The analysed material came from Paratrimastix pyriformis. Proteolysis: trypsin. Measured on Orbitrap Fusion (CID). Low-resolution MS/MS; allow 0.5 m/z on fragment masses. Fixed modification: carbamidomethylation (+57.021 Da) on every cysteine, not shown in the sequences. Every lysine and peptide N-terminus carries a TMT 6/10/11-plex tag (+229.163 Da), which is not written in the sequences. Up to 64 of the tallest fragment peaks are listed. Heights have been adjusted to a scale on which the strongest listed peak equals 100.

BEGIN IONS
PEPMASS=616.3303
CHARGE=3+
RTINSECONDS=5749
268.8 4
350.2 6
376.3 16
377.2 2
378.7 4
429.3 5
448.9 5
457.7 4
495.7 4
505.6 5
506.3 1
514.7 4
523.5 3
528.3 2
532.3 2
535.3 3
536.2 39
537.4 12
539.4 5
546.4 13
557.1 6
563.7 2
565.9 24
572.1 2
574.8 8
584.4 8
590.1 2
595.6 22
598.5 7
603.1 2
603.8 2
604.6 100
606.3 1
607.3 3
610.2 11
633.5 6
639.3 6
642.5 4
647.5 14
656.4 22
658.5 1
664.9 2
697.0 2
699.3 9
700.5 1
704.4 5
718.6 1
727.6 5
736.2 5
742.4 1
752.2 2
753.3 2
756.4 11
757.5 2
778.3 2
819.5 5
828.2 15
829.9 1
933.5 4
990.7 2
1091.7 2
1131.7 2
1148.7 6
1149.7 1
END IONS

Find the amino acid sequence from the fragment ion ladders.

With a charge of 3+, the precursor at m/z 616.3303 amounts to 1845.969 Da as a neutral molecule.

The y series is read from the C-terminus and starts from water plus a proton (19.018):
y1 376.3: +357.3 = K(+229.16)
y2 536.2: +159.9 = C(+57.02)
y3 699.3: +163.1 = Y
y4 756.4: +57.1 = G
Intact peptide (MH+) less the final y ion: 1090.6 = residues not identified by this step

The b series goes from the N-terminus, and its starting value is a proton (1.007):
b? 704.4: +703.4 = residues not identified by this step
b? 819.5: +115.1 = D
b? 933.5: +114.0 = N
b? 990.7: +57.2 = G
b? 1091.7: +101.0 = T
b? 1148.7: +57.0 = G
Delta mass, final b ion to full peptide (MH+ minus water): 680.3 = residues not identified by this step

Reading, N- to C-terminus: <703.4>DNGTGYCK (unresolved stretches are given as masses).

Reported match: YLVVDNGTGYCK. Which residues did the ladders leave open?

703.4 = (+229.16)-YLVV (calculated 703.447)
The peptide's calculated mass is 1845.970 Da.

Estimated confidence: 99%
Fragment annotation:
268.8 → y2++
350.2 → y3++
376.3 → y1
377.2 → y1 M+1
378.7 → y4++
429.3 → y5++
457.7 → y6++
495.7 → b7++
514.7 → y7++
536.2 → y2
537.4 → y2 M+1
546.4 → b8++
565.9 → b9-H2O++
574.8 → b9++
610.2 → p-H2O+++
647.5 → b10-H2O++
656.4 → b10++
699.3 → y3
700.5 → y3 M+1
704.4 → b4
756.4 → y4
757.5 → y4 M+1
819.5 → b5
933.5 → b6
990.7 → b7
1091.7 → b8
1148.7 → b9
1149.7 → b9 M+1